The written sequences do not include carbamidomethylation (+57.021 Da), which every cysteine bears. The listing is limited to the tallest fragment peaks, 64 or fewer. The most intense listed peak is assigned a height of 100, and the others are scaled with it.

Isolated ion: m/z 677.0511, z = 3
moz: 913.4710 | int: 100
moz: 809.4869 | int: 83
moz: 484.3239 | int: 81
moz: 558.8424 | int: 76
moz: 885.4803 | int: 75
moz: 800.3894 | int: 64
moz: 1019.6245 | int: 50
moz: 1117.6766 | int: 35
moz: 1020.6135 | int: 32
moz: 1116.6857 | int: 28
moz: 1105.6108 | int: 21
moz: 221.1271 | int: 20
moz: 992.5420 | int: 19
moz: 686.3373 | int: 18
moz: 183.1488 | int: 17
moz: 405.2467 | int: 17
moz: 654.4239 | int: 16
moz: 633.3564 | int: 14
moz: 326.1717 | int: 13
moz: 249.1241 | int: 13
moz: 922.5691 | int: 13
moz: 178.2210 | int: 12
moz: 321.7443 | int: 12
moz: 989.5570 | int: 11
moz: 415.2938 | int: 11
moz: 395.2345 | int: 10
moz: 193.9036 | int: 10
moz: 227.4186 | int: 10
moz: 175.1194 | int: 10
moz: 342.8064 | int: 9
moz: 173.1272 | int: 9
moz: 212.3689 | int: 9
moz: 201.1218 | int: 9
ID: ARETVENLPPLPLDPVLR (good, 90%)
Modified residues: none
Calculated monoisotopic mass: 2028.1368 Da
Precursor error: -2.6 ppm
Matched intensity: 69%
Bonds covered: 7 of 17
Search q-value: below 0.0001
Measured neutral mass: 2028.131 Da
Ion assignments:
moz: 913.4710 | int: 100 | annotation: b8
moz: 809.4869 | int: 83 | annotation: y7
moz: 484.3239 | int: 81 | annotation: y4
moz: 558.8424 | int: 76 | annotation: y10^2+
moz: 885.4803 | int: 75 | annotation: a8
moz: 800.3894 | int: 64 | annotation: b7
moz: 1019.6245 | int: 50 | annotation: y9
moz: 1117.6766 | int: 35 | annotation: unassigned
moz: 1020.6135 | int: 32 | annotation: unassigned
moz: 1116.6857 | int: 28 | annotation: y10
moz: 1105.6108 | int: 21 | annotation: unassigned
moz: 221.1271 | int: 20 | annotation: unassigned
moz: 992.5420 | int: 19 | annotation: unassigned
moz: 686.3373 | int: 18 | annotation: unassigned
moz: 183.1488 | int: 17 | annotation: unassigned
moz: 405.2467 | int: 17 | annotation: y7^2+
moz: 654.4239 | int: 16 | annotation: unassigned
moz: 633.3564 | int: 14 | annotation: int PPLPLD
moz: 326.1717 | int: 13 | annotation: int PLD
moz: 249.1241 | int: 13 | annotation: unassigned
moz: 922.5691 | int: 13 | annotation: y8
moz: 178.2210 | int: 12 | annotation: unassigned
moz: 321.7443 | int: 12 | annotation: unassigned
moz: 989.5570 | int: 11 | annotation: unassigned
moz: 415.2938 | int: 11 | annotation: unassigned
moz: 395.2345 | int: 10 | annotation: unassigned
moz: 193.9036 | int: 10 | annotation: unassigned
moz: 227.4186 | int: 10 | annotation: unassigned
moz: 175.1194 | int: 10 | annotation: y1
moz: 342.8064 | int: 9 | annotation: unassigned
moz: 173.1272 | int: 9 | annotation: int TV-CO
moz: 212.3689 | int: 9 | annotation: unassigned
moz: 201.1218 | int: 9 | annotation: int TV

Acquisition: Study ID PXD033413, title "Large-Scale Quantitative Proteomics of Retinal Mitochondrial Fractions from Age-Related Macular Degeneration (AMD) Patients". Origin (species): Homo sapiens. Experimental condition: material: retinal pigment epithelium, organelle-enriched fraction; clinical group: early AMD (Minnesota Grading System stage 2). enzyme=trypsin. Measurements were performed with Orbitrap Fusion Lumos as the instrument.